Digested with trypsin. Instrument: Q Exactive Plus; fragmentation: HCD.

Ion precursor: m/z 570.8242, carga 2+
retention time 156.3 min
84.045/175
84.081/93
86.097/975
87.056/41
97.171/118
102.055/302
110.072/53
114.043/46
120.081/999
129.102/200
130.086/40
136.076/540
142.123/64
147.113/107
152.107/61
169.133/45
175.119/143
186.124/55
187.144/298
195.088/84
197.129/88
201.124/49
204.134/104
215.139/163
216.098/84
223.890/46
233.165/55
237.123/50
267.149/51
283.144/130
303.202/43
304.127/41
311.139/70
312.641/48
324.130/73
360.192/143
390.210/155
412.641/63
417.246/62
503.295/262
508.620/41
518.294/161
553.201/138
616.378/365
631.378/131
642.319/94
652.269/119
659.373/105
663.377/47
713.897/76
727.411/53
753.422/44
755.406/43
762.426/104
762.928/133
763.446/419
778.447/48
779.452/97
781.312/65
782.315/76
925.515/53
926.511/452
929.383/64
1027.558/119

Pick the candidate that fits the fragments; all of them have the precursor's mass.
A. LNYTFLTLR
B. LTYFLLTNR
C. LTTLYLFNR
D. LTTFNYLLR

Candidate B, LTYFLLTNR.

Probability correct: 0.99
Interpreted peaks:
ion	m/z
y1+	175.119
y3+	390.210
y4+	503.295
y5+	616.378
y6+	763.446
y7+	926.511
y8+	1027.558
b2+	215.139
b2-H2O+	197.129
b3-H2O+	360.192
a2+	187.144
int(TN)	216.098
int(YF-CO)	283.144
int(YF)	311.139
L/I immonium	86.097
N immonium	87.056
F immonium	120.081
Y immonium	136.076